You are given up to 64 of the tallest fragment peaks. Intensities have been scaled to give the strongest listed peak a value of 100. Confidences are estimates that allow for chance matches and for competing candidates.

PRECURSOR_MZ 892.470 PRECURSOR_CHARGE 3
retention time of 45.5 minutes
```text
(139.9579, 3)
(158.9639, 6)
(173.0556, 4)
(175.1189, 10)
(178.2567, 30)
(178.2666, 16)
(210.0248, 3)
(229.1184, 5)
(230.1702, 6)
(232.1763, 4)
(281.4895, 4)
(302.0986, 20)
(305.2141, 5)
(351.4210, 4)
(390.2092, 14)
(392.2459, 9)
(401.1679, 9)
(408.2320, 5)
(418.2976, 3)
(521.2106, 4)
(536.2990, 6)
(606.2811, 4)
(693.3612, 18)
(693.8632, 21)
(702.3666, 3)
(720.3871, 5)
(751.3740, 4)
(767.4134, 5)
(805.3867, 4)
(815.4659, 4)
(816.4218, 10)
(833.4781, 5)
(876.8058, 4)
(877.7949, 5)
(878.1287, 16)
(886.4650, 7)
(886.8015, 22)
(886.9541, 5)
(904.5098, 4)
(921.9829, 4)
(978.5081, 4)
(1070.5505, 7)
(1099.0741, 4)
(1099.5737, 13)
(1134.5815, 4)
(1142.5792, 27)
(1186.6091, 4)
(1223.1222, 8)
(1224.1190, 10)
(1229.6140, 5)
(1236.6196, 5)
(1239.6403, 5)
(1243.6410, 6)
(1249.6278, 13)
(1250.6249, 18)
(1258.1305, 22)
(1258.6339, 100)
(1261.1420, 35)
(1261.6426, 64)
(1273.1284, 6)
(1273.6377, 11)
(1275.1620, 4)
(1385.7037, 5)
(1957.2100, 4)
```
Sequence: (tmtpro)-SSGPSLAGTVESRPQTPLSEASGR - 0.99
Molecular formula: C105[13C]7H188N32[15N]2O41; Calculated mass: 2674.3847 Da; Intensity explained: 29%; Bond coverage: 12 of 23; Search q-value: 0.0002; Protein's organism: Mus musculus
Fragment assignments: 175.1189 = y1; 390.2092 = y4; 606.2811 = y6; 816.4218 = y8; 1142.5792 = y11; 1385.7037 = y13; 693.3612 = y13 2+; 886.4650 = y17 2+; 921.9829 = y18 2+; 978.5081 = y19 2+; 1070.5505 = y21 2+; 1099.0741 = y22 2+; 392.2459 = b1; 536.2990 = b3; 720.3871 = b5; 833.4781 = b6; 904.5098 = b7; 767.4134 = b13 2+; 702.3666 = b5-H2O; 815.4659 = b6-H2O; 1134.5815 = b20-H2O 2+; 886.8015 = precursor-NH3 3+; 305.2141 = cleaved tag; 693.8632 = y13 2+ 13C

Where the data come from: Taxon: Mus musculus. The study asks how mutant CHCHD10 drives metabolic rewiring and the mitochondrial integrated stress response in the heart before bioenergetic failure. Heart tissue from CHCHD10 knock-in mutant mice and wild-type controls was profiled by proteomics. Sample details: material: heart. The digesting enzyme was trypsin. The instrument in this experiment was Orbitrap Fusion Lumos; ions were fragmented by HCD.